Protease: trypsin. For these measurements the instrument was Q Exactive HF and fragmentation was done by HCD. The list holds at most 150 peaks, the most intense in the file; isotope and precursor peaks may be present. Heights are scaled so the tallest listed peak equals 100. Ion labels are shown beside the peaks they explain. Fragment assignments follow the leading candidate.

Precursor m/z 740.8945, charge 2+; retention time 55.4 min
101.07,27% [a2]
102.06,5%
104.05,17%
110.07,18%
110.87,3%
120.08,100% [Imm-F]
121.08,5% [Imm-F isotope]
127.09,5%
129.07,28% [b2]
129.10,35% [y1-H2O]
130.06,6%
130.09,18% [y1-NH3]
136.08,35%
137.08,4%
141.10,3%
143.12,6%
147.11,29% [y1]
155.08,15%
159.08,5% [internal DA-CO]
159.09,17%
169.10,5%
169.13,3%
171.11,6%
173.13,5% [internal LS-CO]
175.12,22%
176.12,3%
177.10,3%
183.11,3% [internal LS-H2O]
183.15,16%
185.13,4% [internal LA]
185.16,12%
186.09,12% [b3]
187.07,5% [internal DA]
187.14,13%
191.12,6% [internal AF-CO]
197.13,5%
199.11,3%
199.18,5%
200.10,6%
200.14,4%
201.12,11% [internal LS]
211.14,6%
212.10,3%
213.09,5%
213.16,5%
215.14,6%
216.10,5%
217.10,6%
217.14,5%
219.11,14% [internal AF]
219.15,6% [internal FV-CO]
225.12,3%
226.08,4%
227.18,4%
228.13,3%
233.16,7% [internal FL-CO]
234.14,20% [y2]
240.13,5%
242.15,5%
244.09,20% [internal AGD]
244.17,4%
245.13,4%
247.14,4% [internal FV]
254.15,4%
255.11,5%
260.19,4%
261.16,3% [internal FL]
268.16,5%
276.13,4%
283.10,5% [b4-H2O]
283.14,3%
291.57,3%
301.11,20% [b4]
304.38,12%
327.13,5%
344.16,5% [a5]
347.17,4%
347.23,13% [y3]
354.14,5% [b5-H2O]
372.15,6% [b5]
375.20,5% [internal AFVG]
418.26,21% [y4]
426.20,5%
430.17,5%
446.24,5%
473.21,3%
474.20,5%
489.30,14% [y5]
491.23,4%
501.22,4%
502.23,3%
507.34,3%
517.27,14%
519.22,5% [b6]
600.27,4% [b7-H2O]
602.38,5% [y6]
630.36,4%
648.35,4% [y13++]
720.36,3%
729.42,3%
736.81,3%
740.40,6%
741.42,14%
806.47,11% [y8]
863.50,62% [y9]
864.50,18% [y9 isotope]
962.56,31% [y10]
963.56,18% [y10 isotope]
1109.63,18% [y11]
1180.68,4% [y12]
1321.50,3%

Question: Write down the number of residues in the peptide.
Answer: Its length is 16 residues.

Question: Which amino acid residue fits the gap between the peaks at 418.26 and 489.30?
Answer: The gap is 71.04, which matches alanine (A), residue mass 71.04.

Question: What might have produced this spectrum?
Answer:
#1 GAGDAFVGGFLAALSK (prob. 99%)

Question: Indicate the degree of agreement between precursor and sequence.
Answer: Expected m/z 740.8934; deviation +1.5 ppm.

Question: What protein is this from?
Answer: Adenosine kinase (PCOR1329_LOCUS63389, A0ABN9W2A8, Prorocentrum cordatum), residues 295 to 310 (shared; other genes: 4).

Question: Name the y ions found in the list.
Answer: y1, y2, y3, y4, y5, y6, y8, y9, y10, y11, y12 and y13.

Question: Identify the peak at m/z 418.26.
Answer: At m/z 418.26 the ion is y4, which denotes the last 4 residues (ALSK), charge 1+.